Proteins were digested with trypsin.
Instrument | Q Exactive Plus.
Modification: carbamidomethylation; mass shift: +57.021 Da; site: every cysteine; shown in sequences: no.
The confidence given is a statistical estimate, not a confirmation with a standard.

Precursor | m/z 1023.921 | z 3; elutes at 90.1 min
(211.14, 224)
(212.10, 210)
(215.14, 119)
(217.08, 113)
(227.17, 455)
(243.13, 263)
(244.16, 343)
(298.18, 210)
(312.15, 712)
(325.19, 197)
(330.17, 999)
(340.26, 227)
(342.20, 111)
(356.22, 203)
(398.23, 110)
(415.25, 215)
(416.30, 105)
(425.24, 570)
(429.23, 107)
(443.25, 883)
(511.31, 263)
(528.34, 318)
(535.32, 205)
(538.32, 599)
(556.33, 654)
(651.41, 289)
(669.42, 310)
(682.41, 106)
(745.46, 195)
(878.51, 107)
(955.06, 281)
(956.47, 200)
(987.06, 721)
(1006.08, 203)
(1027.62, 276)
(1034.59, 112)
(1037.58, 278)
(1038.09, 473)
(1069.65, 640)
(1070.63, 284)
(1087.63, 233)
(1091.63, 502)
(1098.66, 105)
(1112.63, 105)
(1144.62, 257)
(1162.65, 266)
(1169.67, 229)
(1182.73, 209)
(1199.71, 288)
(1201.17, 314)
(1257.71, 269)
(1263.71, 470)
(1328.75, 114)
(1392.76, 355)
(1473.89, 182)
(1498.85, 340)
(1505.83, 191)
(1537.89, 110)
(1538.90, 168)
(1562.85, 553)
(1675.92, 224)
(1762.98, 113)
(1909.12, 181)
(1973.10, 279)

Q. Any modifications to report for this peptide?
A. Yes - oxidation on M23.

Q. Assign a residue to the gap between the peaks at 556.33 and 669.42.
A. The match is leucine or isoleucine (L/I): gap 113.09, residue mass 113.08.

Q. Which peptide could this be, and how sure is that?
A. LSELLLLDVTPLSLGLETAGGVM[Oxidation]TTLIKR, probability 0.98

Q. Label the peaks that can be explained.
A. 211.14 = int(PL) | 215.14 = int(TL) | 217.08 = int(SE) | 227.17 = int(LL) | 243.13 = int(EL) | 298.18 = int(VTP) | 312.15 = b3-18 | 330.17 = b3 | 340.26 = int(LLL) | 342.20 = int(LLD) | 356.22 = int(ELL) | 415.25 = a4 | 416.30 = y3 | 425.24 = b4-18 | 429.23 = int(LDVT) | 443.25 = b4 | 528.34 = a5 | 538.32 = b5-18 | 556.33 = b5 | 651.41 = b6-18 | 669.42 = b6 | 878.51 = y7 | 955.06 = y19-64^2 | 987.06 = y19^2 | 1027.62 = y10-64 | 1034.59 = y9 | 1037.58 = y20^2 | 1038.09 = y20^2 13C | 1091.63 = y10 | 1098.66 = y11-64 | 1112.63 = y22-64^2 | 1144.62 = y22^2 | 1162.65 = y11 | 1199.71 = y12-64 | 1201.17 = y23^2 | 1257.71 = y24^2 | 1263.71 = y12 | 1328.75 = y13-64 | 1392.76 = y13 | 1498.85 = y15-64 | 1505.83 = y14 | 1562.85 = y15 | 1675.92 = y16 | 1762.98 = y17 | 1909.12 = y19-64 | 1973.10 = y19

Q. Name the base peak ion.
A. mz=330.17; ion=b3; description=the first 3 residues (LSE), charge 1+

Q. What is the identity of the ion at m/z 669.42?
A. What appears at m/z 669.42 is b6, namely the first 6 residues (LSELLL), charge 1+.